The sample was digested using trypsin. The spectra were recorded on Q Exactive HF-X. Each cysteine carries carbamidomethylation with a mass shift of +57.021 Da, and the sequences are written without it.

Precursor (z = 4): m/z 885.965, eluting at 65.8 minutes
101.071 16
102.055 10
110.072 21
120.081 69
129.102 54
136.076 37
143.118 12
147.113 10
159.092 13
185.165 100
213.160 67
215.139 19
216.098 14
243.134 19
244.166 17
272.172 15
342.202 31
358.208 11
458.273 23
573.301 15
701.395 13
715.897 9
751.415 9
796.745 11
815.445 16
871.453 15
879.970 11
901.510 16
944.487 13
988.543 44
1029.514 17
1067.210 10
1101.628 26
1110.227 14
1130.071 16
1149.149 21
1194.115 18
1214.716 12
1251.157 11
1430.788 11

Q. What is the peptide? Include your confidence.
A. VLELDDEVQIKANWEEGAASELLSSLKDSVPR (confidence 90%)

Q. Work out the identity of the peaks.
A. {"immonium Q": 101.071, "immonium E": 102.055, "immonium W": 159.092, "a(2)": 185.165, "b(2)": 213.160, "int(LE-CO)": 215.139, "int(LE)": 243.134, "y(2)": 272.172, "b(3)": 342.202, "y(4)": 458.273, "y(5)": 573.301, "y(6)": 701.395, "y(13)++": 715.897, "y(14)++": 751.415, "y(16)++": 815.445, "y(17)-NH3++": 871.453, "y(17)++": 879.970, "y(8)": 901.510, "y(18)++": 944.487, "y(9)": 988.543, "y(28)+++": 1029.514, "y(29)+++": 1067.210, "y(10)": 1101.628, "y(30)+++": 1110.227, "y(21)++": 1130.071, "y(22)++": 1194.115, "y(11)": 1214.716, "y(13)": 1430.788}